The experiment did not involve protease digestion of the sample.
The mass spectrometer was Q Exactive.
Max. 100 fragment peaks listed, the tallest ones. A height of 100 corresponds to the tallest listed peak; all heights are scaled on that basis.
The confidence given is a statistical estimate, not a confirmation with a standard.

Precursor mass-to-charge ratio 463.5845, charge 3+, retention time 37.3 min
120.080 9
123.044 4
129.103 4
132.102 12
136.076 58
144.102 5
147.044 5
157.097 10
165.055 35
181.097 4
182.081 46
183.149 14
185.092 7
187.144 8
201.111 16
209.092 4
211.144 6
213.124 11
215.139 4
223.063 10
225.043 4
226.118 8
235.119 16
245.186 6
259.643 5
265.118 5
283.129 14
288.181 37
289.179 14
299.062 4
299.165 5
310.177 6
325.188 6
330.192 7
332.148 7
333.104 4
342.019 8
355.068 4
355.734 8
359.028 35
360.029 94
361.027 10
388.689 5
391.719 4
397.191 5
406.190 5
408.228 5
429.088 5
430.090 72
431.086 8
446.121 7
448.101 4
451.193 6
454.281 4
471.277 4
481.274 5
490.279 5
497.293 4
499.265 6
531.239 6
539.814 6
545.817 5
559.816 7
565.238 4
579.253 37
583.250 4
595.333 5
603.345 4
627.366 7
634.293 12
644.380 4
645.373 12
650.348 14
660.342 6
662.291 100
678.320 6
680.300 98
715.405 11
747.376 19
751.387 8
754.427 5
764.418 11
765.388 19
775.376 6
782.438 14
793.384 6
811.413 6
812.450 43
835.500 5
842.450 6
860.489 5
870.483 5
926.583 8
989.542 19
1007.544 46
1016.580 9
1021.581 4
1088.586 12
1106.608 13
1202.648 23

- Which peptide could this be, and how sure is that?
  1) HPLPTVHPQVTY	secure

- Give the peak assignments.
  136.076 Imm-Y, 1007.544 b(9), 182.081 y(1), 989.542 b(9)-H2O, 235.119 b(2), 283.129 y(2), 782.438 b(7), 1106.608 b(10), 645.373 b(6), 764.418 b(7)-H2O, 627.366 b(6)-H2O, 330.192 b(3)-H2O, 660.342 internal PTVHPQ, 325.188 internal PQV, 595.333 b(11)-H2O++, 265.118 y(2)-H2O, 391.719 b(7)++

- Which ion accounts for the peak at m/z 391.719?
  The ion b(7)++ gives the peak at m/z 391.719; it corresponds to the first 7 residues (HPLPTVH), charge 2+.

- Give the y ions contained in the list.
  y1 and y2.

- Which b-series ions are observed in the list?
  b2, b6, b7, b9 and b10.

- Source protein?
  Serine/threonine-protein kinase mTOR (MTOR, P42345), residues 1687 to 1698.